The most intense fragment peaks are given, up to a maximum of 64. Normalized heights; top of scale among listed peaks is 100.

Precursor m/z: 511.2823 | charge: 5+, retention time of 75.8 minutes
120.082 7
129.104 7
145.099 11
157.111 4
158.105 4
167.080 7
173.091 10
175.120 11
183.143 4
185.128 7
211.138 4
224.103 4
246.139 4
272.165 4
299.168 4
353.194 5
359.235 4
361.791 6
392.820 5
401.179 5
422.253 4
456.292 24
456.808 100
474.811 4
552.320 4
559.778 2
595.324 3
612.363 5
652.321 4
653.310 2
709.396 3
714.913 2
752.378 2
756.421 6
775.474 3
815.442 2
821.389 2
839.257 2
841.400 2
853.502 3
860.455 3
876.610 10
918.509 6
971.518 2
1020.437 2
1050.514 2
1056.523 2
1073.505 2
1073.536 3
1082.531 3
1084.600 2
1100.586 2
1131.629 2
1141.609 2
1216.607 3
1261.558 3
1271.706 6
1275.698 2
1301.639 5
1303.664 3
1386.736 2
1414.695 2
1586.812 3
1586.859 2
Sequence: TALDSKDADRVMLLGIPSGGVPLAR
Confidence: 90%
Modifications: none; Molecular formula: C110H190N32O35S; Calculated mass: 2551.3792 Da; Cleavages seen: 9 of 24; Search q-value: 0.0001; Source protein: Bifunctional protein PyrR (pyrR, P59011); Location: 32-56; Measured neutral mass: 2551.375 Da; Order taken from the database: T1-A2, D4-R10, V11-M12, L13-G15, P17-V21, L23-A24
Labelled peaks: 145.099 is a2, 173.091 is b2, 175.120 is y1, 359.235 is y3, 456.292 is y4, 652.321 is b12++, 756.421 is y22+++, 853.502 is y9, 1073.536 is b10, 1586.812 is b15

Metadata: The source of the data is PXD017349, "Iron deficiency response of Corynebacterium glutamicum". Biological source: Corynebacterium glutamicum ATCC 13032. Experimental condition: strain: ATCC 13032; genotype: wild type; material: cells; medium: glucose minimal medium; time: late exponential phase; treatment: regular iron; dose: 36 µM iron. Digestion protease: trypsin. The peptides were measured on TripleTOF 6600.